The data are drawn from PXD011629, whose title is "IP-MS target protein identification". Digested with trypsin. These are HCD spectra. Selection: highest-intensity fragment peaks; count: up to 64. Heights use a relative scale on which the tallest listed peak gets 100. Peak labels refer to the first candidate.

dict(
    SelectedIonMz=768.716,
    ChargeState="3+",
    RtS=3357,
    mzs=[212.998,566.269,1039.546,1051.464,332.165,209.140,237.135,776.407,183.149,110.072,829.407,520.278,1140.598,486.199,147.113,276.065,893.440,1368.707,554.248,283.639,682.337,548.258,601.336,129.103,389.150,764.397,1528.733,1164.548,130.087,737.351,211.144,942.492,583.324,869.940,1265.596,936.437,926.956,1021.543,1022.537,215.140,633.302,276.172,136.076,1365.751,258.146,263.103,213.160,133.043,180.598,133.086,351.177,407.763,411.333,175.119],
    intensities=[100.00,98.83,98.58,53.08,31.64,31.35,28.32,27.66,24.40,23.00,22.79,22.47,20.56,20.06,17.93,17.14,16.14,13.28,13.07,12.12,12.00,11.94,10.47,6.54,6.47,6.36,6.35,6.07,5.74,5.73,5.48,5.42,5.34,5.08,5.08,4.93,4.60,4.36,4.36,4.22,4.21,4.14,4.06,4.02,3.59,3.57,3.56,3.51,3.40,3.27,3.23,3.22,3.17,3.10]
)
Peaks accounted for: 147.113 = y1, 554.248 = y4, 682.337 = y5, 829.407 = y6, 942.492 = y7, 1039.546 = y8, 520.278 = y8(2+), 1140.598 = y9, 1368.707 = y11, 1528.733 = y12, 869.940 = y14(2+), 926.956 = y15(2+), 237.135 = b2, 351.177 = b3, 566.269 = b5, 283.639 = b5(2+), 332.165 = b6(2+), 776.407 = b7, 936.437 = b8, 1051.464 = b9, 1164.548 = b10, 1265.596 = b11, 633.302 = b11(2+), 129.103 = y1-18, 130.087 = y1-17, 258.146 = y2-18, 1021.543 = y8-18, 548.258 = b5-18, 209.140 = a2, 183.149 = int(PL-28), 211.144 = int(PL), 215.140 = int(LT), 276.065 = int(C[Carbamidomethyl]D), 276.172 = int(FK), 389.150 = int(LC[Carbamidomethyl]D), 486.199 = int(PLC[Carbamidomethyl]D), 601.336 = int(PIFKD), 764.397 = int(PIFKDY), 110.072 = immonium H, 133.043 = immonium C(cam), 136.076 = immonium Y, 1022.537 = y8-18 13C
Best candidate: HVNTNPLC[Carbamidomethyl]DLTPIFKDYEK [0.99]
Calculated monoisotopic mass: 2303.1256 Da | Matched intensity: 82% | Protein: Nuclear pore complex protein Nup50 (NUP50, Q9UKX7) | Protein positions: 174-192 | Precursor neutral mass: 2303.126 Da | Residues the ladder does not order: H1-V2, D16-E18